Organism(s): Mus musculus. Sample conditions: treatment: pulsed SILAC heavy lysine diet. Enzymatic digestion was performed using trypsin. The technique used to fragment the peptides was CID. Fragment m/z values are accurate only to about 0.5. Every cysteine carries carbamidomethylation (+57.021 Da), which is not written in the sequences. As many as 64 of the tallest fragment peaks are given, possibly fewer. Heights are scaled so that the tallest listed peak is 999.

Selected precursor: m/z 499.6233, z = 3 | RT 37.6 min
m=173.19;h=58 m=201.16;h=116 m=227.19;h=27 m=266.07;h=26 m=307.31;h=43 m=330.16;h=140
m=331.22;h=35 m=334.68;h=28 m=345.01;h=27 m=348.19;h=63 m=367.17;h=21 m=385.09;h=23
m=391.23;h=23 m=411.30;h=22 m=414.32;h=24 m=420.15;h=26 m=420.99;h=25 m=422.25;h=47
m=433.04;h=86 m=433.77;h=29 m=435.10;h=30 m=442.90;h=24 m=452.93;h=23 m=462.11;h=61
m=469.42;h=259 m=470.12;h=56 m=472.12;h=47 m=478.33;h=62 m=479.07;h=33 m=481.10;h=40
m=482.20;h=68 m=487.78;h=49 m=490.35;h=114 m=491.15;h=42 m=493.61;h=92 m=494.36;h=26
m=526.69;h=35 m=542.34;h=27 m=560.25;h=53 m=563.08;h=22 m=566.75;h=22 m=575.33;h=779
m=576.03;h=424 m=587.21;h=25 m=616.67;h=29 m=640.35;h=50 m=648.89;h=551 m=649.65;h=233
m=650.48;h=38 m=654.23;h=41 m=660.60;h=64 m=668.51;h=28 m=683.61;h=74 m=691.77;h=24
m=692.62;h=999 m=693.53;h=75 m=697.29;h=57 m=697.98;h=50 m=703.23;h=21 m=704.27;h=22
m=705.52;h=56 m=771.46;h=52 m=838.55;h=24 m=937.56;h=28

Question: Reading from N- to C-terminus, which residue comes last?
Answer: It is lysine (K).

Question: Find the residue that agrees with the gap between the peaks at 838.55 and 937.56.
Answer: The residue mass of valine (V) is 99.07, which matches the gap of 99.01.

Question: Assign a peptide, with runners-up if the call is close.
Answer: {"ISM(+15.99)PDVGLNLK(+6.02)GPK(+6.02)": 0.99}

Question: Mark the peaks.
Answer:
y3: 307.31
y6: 668.51
y8: 838.55
y9: 937.56
y9++: 469.42
y11++: 575.33
y12++: 648.89
y12+++: 433.04
y13++: 692.62
b2: 201.16
b3: 348.19
b5: 560.25
a2: 173.19
b3-H2O or b6++: 330.16
parent-H2O+++: 493.61

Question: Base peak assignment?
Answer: The ion y13++ accounts for m/z 692.62: the last 13 residues (SMPDVGLNLKGPK), charge 2+.

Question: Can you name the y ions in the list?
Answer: y3, y6, y8, y9, y11, y12 and y13.

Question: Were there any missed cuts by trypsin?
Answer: None present.

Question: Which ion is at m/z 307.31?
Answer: Peak m/z 307.31 -> y3: the last 3 residues (GPK), charge 1+.